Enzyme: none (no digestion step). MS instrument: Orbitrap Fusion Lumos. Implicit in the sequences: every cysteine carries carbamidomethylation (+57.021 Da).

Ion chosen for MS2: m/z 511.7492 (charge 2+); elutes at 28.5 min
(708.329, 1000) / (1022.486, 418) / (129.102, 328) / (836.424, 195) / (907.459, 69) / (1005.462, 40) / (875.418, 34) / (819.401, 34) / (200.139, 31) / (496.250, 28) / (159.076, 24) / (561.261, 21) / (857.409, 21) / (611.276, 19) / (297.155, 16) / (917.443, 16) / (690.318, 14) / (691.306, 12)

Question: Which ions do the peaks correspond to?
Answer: 159.076 a2 | 200.139 internal-AK | 297.155 b3-H2O | 496.250 y4 | 611.276 y5 | 690.318 y6-H2O | 691.306 y6-NH3 | 708.329 y6 | 819.401 y7-NH3 | 836.424 y7 | 857.409 b8 | 907.459 y8 | 1022.486 parent

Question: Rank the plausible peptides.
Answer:
#1 DAKPDRSSF [99%]

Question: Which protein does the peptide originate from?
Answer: Caspase-7 (CASP7, P55210, Homo sapiens), residues 23 to 31.

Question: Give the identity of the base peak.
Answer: Peak at m/z 708.329, assigned y6: the last 6 residues (PDRSSF), charge 1+.

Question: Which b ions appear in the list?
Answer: b8.